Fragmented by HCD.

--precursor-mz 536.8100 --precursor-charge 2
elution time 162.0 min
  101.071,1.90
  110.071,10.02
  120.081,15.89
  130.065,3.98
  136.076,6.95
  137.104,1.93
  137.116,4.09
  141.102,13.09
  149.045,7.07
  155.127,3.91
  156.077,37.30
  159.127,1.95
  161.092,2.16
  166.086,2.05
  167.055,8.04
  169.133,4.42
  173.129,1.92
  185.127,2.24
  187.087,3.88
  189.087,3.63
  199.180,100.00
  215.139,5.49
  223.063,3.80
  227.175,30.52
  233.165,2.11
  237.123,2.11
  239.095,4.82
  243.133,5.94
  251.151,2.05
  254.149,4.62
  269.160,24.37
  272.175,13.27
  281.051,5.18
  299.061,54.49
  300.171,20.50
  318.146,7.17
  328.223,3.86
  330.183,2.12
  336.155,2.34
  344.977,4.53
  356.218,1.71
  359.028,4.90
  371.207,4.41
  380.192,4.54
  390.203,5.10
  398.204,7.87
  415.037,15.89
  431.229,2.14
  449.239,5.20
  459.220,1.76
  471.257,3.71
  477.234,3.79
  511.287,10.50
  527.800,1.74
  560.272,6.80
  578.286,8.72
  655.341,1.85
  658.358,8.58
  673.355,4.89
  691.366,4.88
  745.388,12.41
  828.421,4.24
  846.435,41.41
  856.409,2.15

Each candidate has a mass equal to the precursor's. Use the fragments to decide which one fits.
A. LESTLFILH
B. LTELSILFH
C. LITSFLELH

The answer is C. b and y ions matched in the spectrum: 4 for A, 2 for B and 9 for C.

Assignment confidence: 90%
Peak labels: 156.077 [y1 +H], 269.160 [y2 +L], 398.204 [y3 +E], 511.287 [y4 +L], 658.358 [y5 +F], 745.388 [y6 +S], 846.435 [y7 +T], 227.175 [b2 +LI], 328.223 [b3 +T], 251.151 [y2-18], 380.192 [y3-18], 828.421 [y7-18], 471.257 [y8-18^2], 199.180 [a2], 527.800 [p-18^2], 161.092 [internal TS-28], 189.087 [internal TS], 215.139 [internal IT], 243.133 [internal LE], 318.146 [internal TSF-18], 336.155 [internal TSF], 356.218 [internal LEL], 390.203 [internal FLE], 449.239 [internal ITSF], 477.234 [internal SFLE], 110.071 [immonium H], 120.081 [immonium F]